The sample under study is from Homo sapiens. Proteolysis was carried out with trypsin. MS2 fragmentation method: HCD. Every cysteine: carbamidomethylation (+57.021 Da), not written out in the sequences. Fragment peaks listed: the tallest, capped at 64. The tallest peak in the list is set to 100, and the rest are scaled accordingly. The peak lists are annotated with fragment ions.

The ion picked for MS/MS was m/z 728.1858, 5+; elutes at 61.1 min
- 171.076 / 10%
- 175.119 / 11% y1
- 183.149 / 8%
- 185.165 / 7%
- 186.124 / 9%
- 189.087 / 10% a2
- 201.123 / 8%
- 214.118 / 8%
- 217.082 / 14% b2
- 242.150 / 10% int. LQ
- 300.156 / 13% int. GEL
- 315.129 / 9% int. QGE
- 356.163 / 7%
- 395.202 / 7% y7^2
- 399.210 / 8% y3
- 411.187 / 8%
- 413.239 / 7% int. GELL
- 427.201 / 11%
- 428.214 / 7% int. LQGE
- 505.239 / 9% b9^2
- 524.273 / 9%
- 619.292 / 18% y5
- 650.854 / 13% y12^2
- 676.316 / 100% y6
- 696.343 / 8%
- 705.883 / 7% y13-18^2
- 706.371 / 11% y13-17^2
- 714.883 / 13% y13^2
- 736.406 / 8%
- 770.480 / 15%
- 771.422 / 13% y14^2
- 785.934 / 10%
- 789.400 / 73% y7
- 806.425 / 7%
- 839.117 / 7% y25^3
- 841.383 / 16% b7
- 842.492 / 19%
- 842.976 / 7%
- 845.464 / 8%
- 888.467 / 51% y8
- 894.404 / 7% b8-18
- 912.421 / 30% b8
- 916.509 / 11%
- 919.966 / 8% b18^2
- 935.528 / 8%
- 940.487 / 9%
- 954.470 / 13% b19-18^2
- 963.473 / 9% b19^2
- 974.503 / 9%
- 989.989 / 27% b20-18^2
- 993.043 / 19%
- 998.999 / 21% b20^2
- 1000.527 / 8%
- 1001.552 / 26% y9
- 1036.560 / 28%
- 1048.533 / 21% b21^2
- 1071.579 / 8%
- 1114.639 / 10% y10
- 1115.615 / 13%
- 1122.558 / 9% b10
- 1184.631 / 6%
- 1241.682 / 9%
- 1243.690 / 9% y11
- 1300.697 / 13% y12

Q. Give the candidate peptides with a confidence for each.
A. TDSWTHLAPLPSPHVGAASAVLQGELLVLGGYSHR
Conf.: firm

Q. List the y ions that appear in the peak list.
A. y1, y3, y5, y6, y7, y8, y9, y10, y11, y12, y13, y14 and y25.

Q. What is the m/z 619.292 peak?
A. The peak at m/z 619.292 comes from y5, that is, the last 5 residues (GYSHR), charge 1+.

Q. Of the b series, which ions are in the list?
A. b2, b7, b8, b9, b10, b18, b19, b20 and b21.